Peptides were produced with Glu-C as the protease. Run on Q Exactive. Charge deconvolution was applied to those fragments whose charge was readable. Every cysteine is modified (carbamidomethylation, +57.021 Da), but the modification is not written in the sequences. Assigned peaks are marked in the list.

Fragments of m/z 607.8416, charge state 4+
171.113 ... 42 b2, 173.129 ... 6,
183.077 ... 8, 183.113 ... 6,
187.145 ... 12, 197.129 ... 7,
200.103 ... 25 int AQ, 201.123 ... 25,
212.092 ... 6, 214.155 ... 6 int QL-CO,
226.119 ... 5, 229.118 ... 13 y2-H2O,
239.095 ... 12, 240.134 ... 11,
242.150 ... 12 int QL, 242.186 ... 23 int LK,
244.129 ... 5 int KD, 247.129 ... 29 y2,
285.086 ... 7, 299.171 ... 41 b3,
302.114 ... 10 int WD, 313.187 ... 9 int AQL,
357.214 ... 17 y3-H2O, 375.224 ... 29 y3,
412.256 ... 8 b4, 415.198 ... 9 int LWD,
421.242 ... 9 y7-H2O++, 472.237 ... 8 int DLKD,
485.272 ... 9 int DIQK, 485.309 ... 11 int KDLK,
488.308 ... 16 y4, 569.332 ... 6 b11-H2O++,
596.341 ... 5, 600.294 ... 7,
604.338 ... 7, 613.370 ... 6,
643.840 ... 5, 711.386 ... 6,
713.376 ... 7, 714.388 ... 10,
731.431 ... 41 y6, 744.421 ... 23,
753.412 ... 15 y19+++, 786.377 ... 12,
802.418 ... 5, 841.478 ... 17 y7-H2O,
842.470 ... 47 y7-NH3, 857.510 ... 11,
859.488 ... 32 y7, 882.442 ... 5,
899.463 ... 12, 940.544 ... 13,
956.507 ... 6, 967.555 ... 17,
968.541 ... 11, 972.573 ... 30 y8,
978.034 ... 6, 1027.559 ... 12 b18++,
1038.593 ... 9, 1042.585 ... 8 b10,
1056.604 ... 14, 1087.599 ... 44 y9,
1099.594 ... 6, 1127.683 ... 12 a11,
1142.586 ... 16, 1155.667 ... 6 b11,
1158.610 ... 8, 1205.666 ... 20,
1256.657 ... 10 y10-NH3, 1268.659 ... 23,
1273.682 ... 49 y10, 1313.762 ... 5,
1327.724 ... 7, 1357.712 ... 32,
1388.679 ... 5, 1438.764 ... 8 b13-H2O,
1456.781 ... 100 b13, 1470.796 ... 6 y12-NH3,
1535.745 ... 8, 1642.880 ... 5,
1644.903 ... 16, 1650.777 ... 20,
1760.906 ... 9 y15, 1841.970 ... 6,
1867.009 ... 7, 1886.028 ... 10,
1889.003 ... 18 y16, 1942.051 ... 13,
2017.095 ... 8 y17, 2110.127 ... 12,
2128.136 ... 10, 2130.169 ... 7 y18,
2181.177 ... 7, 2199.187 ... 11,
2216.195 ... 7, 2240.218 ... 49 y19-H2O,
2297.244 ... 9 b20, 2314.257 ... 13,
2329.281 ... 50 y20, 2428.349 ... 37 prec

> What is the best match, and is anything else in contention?
1. VAQLKKSADTLWDIQKDLKDL 99%

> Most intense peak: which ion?
m/z 1456.781 corresponds to b13, i.e. the first 13 residues (VAQLKKSADTLWD), charge 1+.